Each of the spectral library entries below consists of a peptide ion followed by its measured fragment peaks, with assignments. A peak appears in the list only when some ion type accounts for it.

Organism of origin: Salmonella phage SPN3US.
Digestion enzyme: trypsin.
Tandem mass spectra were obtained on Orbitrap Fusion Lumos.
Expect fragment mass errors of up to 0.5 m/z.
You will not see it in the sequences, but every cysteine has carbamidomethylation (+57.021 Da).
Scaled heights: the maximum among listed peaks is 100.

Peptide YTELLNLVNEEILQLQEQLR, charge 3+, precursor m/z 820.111
175.2	39	y1
288.2	28	y2
376.1	33	b3-H2O
394.2	30	b3
399.2	28	y3-NH3
416.3	45	y3
507.2	33	b4
545.3	55	y4
602.3	29	b5-H2O
673.3	100	y5
674.3	45	y5 iso1
717.4	29	b6-NH3
786.3	90	y6
787.3	49	y6 iso1
914.4	87	y7
915.5	34	y7 iso1
1027.5	71	y8
1028.5	34	y8 iso1
Certainty: 0.99

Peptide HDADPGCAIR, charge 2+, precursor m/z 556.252
158.1	3	y1-NH3
175.1	21	y1
225.2	4	a2
235.1	4	b2-H2O
253.1	35	b2
296.2	3	a3
306.2	6	b3-H2O
324.1	6	b3
439.1	28	b4
502.2	4	y4-NH3
547.4	11	p-H2O^2
673.3	100	y6
674.4	8	y6 iso1
788.3	5	y7
859.3	13	y8
974.4	20	y9
975.4	3	y9 iso1
Certainty: 0.99

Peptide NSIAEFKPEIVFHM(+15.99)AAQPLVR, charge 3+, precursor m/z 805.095
110.2	64	imm. H
120.1	46	imm. F
174.1	37	a2
175.2	52	y1
202.1	97	b2
315.2	95	b3
386.2	36	b4
484.2	49	y4
515.2	28	b5
593.3	26	y10^2
612.4	23	y5
615.3	26	b11^2
683.4	32	y6
754.4	85	y7
799.4	54	p-H2O^3
812.4	100	y14^2
901.4	48	y8
950.0	41	y16^2
1038.4	47	y9
1050.0	49	y18^2
Certainty: 0.99

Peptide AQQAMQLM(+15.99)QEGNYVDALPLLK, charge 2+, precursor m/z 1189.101
147.1	10	y1
183.1	15	b2-NH3
200.1	30	b2
242.2	6	y2-H2O
260.1	25	y2
311.1	13	b3-NH3
328.2	29	b3
356.1	9	y3-NH3
371.2	6	a4
373.2	7	y3
382.3	10	b4-NH3
470.3	100	y4
471.2	7	y4 iso1
512.3	7	b5-H2O
530.2	20	b5
583.3	22	y5
641.2	8	b6-NH3
654.4	18	y6
658.2	11	b6
754.3	7	b7-NH3
769.4	14	y7
771.4	12	b7
Certainty: 0.99

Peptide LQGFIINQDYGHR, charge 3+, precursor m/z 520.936
110.2	27	imm. H
120.1	68	imm. F
136.2	49	imm. Y
175.2	71	y1
185.2	38	y3^2
242.2	64	b2
299.1	23	b3
312.3	24	y2
369.2	47	y3
445.4	34	y7^2
502.1	49	y8^2
532.2	90	y4
533.2	37	y4 iso1
647.2	57	y5
648.2	29	y5 iso1
775.3	41	y6
776.3	27	y6 iso1
889.3	100	y7
890.3	72	y7 iso1
1002.4	45	y8
Certainty: 0.99